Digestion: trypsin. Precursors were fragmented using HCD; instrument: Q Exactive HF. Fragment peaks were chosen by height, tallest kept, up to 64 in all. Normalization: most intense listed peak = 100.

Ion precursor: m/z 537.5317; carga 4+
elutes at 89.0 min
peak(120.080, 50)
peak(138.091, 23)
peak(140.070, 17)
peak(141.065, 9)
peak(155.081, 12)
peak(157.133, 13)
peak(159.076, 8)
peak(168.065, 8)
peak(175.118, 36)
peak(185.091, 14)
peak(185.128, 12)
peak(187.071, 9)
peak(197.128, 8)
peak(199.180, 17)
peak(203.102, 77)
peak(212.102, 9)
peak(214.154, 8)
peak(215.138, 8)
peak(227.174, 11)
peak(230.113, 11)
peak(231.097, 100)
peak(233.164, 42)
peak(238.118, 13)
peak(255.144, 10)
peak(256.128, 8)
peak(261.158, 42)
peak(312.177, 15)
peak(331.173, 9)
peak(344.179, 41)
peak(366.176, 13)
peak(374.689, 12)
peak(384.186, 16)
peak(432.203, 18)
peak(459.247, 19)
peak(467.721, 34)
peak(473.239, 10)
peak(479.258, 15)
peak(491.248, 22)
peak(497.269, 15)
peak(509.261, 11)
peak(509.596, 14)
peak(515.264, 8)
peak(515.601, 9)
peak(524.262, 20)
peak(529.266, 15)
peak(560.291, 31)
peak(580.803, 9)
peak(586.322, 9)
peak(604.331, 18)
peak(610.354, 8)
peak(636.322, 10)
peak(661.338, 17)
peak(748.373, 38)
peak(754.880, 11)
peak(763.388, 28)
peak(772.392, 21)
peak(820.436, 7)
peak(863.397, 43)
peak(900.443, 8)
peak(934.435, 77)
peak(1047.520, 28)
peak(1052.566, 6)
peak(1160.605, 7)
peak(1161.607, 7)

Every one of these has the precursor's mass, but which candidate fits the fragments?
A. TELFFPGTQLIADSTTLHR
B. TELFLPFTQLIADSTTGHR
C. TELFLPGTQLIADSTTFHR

Answer: C (TELFLPGTQLIADSTTFHR). Matched b and y fragment ions: 6 for A, 8 for B and 22 for C.

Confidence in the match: 99%
Identified fragments:
  120.080 imm(F)
  141.065 int. GT-H2O
  155.081 int. PG
  157.133 int. IA-CO
  159.076 int. GT
  175.118 y1
  185.128 int. IA
  187.071 int. AD
  199.180 int. LI-CO
  203.102 a2
  212.102 int. TQ-H2O
  227.174 int. LI
  230.113 int. TQ
  231.097 b2
  233.164 int. LF-CO
  238.118 int. PGT-H2O
  256.128 int. PGT
  261.158 int. LF
  312.177 y2
  331.173 y5++
  344.179 b3
  366.176 y6-NH3++
  374.689 y6++
  384.186 int. PGTQ
  432.203 y7++
  459.247 y3
  467.721 y8++
  473.239 b4-H2O
  491.248 b4
  497.269 int. PGTQL
  515.264 y14+++
  515.601 y14+++ isotope
  524.262 y9++
  560.291 y4
  580.803 y10++
  586.322 b5-H2O
  604.331 b5
  610.354 int. PGTQLI
  636.322 y11-NH3++
  661.338 y5
  748.373 y6
  763.388 y14-H2O++
  772.392 y14++
  863.397 y7
  934.435 y8
  1047.520 y9
  1160.605 y10
  1161.607 y10 isotope